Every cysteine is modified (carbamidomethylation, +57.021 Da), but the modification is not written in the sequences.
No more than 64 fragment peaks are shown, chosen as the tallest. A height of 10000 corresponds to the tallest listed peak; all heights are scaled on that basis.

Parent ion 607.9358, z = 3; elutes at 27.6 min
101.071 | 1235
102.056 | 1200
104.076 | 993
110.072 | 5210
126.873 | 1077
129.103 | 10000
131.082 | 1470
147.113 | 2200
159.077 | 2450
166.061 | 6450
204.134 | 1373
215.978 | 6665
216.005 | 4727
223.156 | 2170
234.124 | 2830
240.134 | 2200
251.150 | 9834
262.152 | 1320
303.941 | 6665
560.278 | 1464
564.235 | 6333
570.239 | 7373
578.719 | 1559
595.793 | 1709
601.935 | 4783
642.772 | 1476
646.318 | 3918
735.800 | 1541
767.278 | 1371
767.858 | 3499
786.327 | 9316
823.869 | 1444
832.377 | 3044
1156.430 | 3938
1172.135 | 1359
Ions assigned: none
Match: no reliable match
Precursor neutral mass: 1820.786 Da

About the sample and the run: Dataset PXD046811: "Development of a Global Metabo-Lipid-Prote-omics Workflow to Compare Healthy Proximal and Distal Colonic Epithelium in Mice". Source organism: Mus musculus. Sample conditions: genotype: wild type; health: healthy. Proteins were digested with trypsin. Instrument: Q Exactive HF-X (fragmentation by HCD).